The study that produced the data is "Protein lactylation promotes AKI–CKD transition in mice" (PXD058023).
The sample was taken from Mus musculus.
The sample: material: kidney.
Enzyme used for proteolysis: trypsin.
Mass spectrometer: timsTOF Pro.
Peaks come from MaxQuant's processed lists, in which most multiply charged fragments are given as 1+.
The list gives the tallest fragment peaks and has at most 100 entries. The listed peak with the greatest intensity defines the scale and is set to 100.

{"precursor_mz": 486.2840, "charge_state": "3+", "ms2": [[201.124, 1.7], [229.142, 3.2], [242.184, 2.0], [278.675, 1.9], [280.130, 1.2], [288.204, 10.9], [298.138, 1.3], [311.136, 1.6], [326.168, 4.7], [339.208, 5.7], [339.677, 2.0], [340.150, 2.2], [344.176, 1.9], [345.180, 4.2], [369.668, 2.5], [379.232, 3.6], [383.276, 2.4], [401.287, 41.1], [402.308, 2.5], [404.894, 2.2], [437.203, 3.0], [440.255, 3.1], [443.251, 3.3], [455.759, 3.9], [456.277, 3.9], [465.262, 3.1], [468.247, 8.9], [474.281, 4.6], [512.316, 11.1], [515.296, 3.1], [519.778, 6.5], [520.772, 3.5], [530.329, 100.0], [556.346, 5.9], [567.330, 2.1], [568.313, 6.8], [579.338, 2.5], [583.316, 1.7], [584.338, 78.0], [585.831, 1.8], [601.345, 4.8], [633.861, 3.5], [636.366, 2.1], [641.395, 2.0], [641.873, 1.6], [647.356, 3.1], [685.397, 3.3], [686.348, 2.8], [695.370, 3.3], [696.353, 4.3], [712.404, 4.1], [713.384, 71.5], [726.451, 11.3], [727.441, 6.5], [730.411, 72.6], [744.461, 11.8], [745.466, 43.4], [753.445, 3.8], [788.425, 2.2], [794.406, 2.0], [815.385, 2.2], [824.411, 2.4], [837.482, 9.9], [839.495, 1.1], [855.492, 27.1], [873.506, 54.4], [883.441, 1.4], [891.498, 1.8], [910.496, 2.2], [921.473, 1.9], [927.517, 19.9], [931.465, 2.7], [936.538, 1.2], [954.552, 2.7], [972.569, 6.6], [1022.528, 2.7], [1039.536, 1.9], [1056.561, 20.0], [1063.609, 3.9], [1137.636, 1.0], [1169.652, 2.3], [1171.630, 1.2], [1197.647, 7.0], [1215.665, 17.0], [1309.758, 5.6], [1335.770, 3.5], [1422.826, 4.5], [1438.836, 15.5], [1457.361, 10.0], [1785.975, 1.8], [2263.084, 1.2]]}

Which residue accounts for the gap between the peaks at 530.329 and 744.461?
The separation is 214.132, consistent with lysine (K) with hydroxyisobutyrylation at residue mass 214.132.

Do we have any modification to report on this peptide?
The answer is yes: hydroxyisobutyrylation on K7.

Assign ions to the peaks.
- y2, 288.204
- y3, 401.287
- y4, 530.329
- y5, 744.461
- y6, 873.506
- y7, 972.569
- y9, 1215.665
- b2, 242.184
- b5, 584.338
- b6, 713.384
- b7, 927.517
- b8, 1056.561
- b9, 1169.652
- b10^2, 641.873
- y3-H2O, 383.276
- y4-H2O, 512.316
- y5-H2O, 726.451
- y5-NH3, 727.441
- y6-H2O, 855.492
- y7-H2O, 954.552
- y9-H2O, 1197.647
- b3-H2O, 339.208
- b4-NH3, 468.247
- b6-H2O, 695.370
- b6-NH3, 696.353
- b7-NH3, 910.496
- b8-NH3, 1039.536
- b8-H2O^2, 519.778
- a5, 556.346
- int(VEK(hib)), 443.251

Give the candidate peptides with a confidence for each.
#1 KLDQVEK(hib)ELLR, probable

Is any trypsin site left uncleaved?
It contains 1, located after K1.

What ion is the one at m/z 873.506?
At m/z 873.506 the ion is y6, which denotes the last 6 residues (EKELLR), charge 1+.